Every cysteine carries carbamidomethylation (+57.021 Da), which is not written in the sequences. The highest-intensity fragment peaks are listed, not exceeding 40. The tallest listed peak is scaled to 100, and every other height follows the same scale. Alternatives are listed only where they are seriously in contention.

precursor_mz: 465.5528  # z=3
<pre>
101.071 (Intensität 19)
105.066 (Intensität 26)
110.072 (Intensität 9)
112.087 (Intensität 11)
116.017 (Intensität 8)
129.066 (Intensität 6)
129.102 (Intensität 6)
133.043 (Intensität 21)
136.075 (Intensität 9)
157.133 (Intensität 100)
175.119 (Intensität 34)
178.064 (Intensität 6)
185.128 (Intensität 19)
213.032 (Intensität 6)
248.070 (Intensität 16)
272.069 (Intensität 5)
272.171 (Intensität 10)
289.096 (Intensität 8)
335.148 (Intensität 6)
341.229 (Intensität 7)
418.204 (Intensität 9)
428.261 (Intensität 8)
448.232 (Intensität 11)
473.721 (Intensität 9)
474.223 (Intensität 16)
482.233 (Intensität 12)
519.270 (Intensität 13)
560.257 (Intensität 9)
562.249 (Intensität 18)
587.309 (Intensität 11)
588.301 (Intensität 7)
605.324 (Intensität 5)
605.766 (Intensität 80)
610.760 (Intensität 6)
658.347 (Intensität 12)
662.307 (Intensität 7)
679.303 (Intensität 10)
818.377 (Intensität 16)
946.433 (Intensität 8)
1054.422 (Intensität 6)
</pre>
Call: ALSCQCALCRR [0.99]
Modified residues: only the fixed ones | Monoisotopic mass: 1393.6377 Da | Error: -0.8 ppm | Cleavages seen: 6 of 10 | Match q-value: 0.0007
Fragment assignments: 175.119 is y1, 418.204 is y6(2+), 482.233 is y7(2+), 562.249 is y8(2+), 605.766 is y9(2+), 662.307 is y10(2+), 185.128 is b2, 474.223 is y3-NH3, 587.309 is y4-NH3, 658.347 is y5-NH3, 818.377 is y6-NH3, 946.433 is y7-NH3, 473.721 is y7-NH3(2+), 157.133 is a2, 248.070 is int. SC, 289.096 is int. CQ, 101.071 is immonium Q, 112.087 is immonium R-NH3, 133.043 is immonium C(cam)

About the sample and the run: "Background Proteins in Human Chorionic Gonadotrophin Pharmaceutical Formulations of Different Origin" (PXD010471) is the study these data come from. Origin (species): Homo sapiens. The protein sample was treated with trypsin for digestion. MS2 spectra: HCD, acquired on Q Exactive.